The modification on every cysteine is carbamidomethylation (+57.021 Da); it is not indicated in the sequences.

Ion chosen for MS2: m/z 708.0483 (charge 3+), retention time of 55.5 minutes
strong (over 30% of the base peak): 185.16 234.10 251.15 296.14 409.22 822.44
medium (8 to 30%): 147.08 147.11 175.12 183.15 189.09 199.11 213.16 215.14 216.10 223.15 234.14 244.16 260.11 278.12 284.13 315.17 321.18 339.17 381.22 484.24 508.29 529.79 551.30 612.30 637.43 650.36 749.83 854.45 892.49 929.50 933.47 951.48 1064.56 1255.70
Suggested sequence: GTHLVSVGAVHLEPLGAYSSK
Certainty: 0.99
Monoisotopic mass: 2121.1219 Da
Mass error: +0.6 ppm
Explained intensity: 66%
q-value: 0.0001
Order not shown by the fragments: G1-H3, S6-A9, V10-H11, E13-L15, G16-A17
Explained peaks:
147.11 → y1
185.16 → internal LV-CO
213.16 → internal LV
223.15 → internal HL-CO
234.14 → y2
251.15 → internal HL
278.12 → b3-H2O
296.14 → b3
315.17 → internal SVGA
321.18 → y3
409.22 → b4
484.24 → y4
508.29 → b5
529.79 → b11 2+
612.30 → y6
822.44 → b9
892.49 → b18-H2O 2+
933.47 → y9-H2O
951.48 → y9
1064.56 → y10

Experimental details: Proteins were subjected to digestion with trypsin. MS2 spectra: HCD, acquired on Q Exactive.